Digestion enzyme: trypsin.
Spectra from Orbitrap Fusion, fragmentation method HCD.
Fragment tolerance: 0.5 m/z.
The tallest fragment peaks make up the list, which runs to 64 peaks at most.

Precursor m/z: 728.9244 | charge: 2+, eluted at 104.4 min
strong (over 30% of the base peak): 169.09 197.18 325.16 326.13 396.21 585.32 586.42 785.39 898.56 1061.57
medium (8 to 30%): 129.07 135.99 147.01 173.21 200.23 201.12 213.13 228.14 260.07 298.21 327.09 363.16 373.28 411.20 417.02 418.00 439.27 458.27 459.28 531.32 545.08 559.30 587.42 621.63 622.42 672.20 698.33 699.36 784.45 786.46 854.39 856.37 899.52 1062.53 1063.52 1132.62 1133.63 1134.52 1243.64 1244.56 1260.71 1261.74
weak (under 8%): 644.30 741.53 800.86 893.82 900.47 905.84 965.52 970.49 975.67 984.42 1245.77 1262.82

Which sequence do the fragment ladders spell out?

The uncharged mass of the precursor at m/z 728.9244 (2+) is 1455.834 Da.

Starting from water plus a proton (19.018), the y series reads from the C-terminus:
y1 147.01: +127.99 = K/Q
y2 260.07: +113.06 = L/I
y3 373.28: +113.21 = L/I
y5 585.32: +212.04 = possibly D + P, or L/I + V (order not shown)
y6 698.33: +113.01 = L/I
y7 785.39: +87.06 = S
y8 898.56: +113.17 = L/I
y9 1061.57: +163.01 = Y
y10 1132.62: +71.05 = A
y11 1260.71: +128.09 = K/Q
Remainder from the last y ion to MH+: 196.13 = possibly P + V (order not shown)

Here is the b series, read from the N-terminus and starting from a proton (1.007):
b2 197.18: +196.17 = possibly P + V (order not shown)
b3 325.16: +127.98 = K/Q
b4 396.21: +71.05 = A
b5 559.30: +163.09 = Y
b6 672.20: +112.90 = L/I

Result: {196.17}(K/Q)AYLSL{212.04}LL(K/Q), incomplete where a mass is shown. Mass does not tell L from I, so L stands for either.

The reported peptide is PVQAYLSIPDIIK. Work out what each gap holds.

The gap of 196.17 is PV, calculated 196.121.
The gap of 212.04 is PD, calculated 212.080.
Peptide mass: 1455.834 Da (calculated).

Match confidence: 0.99
Peak annotations:
129.07  y1-18
135.99  Imm-Y
147.01  y1
169.09  a2
197.18  b2
260.07  y2
325.16  b3
373.28  y3
396.21  b4
531.32  y9^2 or a5
559.30  b5
585.32  y5
586.42  y5 iso1
644.30  a6
672.20  b6
698.33  y6
699.36  y6 iso1
741.53  b7-18
785.39  y7
786.46  y7 iso1
854.39  b8-18
898.56  y8
899.52  y8 iso1
1061.57  y9
1062.53  y9 iso1
1132.62  y10
1243.64  y11-17
1244.56  y11-17 iso1
1260.71  y11